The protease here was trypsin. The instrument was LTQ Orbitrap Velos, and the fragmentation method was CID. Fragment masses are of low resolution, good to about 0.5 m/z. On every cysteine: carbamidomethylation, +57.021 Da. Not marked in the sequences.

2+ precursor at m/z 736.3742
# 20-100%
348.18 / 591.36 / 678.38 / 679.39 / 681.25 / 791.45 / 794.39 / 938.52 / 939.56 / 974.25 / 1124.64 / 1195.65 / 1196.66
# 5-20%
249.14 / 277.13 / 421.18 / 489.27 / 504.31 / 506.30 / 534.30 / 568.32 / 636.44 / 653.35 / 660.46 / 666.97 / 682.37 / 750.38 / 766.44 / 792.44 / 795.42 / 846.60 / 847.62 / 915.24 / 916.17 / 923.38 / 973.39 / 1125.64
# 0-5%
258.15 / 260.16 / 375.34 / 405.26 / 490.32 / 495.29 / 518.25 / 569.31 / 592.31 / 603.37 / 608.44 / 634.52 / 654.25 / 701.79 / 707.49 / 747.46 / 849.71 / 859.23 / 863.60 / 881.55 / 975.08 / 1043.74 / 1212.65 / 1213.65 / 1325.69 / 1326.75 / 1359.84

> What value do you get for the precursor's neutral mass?
1470.734 Da [(m/z − 1.00728) × 2].

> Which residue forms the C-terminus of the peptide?
Lysine [K].

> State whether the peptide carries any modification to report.
Modifications to report: none.

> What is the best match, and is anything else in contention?
IYAWFISSEDLK (0.99)

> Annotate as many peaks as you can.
[(249.14, "a2"), (277.13, "b2"), (348.18, "b3"), (375.34, "y3"), (504.31, "y4"), (506.30, "a4"), (534.30, "b4"), (591.36, "y5"), (592.31, "y5 13C"), (653.35, "a5"), (660.46, "y6-H2O"), (678.38, "y6"), (679.39, "y6 13C"), (681.25, "b5"), (682.37, "b5 13C"), (766.44, "a6"), (791.45, "y7"), (792.44, "y7 13C"), (794.39, "b6"), (795.42, "b6 13C"), (863.60, "b7-H2O"), (881.55, "b7"), (938.52, "y8"), (939.56, "y8 13C"), (1124.64, "y9"), (1125.64, "y9 13C"), (1195.65, "y10"), (1196.66, "y10 13C"), (1212.65, "b10"), (1325.69, "b11")]

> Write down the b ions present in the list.
b2, b3, b4, b5, b6, b7, b10 and b11.